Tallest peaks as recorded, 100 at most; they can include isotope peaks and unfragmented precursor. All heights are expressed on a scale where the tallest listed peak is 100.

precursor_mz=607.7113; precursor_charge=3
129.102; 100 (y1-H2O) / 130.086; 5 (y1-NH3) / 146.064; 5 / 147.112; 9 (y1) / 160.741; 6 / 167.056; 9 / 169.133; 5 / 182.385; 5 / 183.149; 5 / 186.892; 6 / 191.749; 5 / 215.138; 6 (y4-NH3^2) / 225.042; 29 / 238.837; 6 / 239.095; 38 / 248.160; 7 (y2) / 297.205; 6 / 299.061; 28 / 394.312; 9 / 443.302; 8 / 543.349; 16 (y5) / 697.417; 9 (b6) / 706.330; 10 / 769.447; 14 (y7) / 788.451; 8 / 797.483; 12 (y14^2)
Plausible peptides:
1. KVEIVQVKKPEPVVTK [highly likely]
Formula: C84H149N21O23 | Theoretical neutral mass: 1820.1135 Da | Precursor error: -0.8 ppm | Bond coverage: 6 of 15 | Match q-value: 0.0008 | Protein match: Keratin, type I cytoskeletal 13 (LOC106587847, A0A1S3PWC1) | Protein's organism: Salmo salar

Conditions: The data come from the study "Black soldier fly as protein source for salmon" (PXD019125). The origin of the sample is Salmo salar. Skin mucus soluble protein (20 µg in PBS, pH 8 with ammonium bicarbonate) digested with trypsin overnight; nanoLC (Ultimate 3000) coupled to Q Exactive LC-MS/MS; MaxQuant label-free (MaxLFQ) quantification against salmon proteome. The sample: material: skin mucus; time: 7 weeks of feeding. Enzyme used for proteolysis: trypsin. Spectra were recorded on Q Exactive using HCD fragmentation.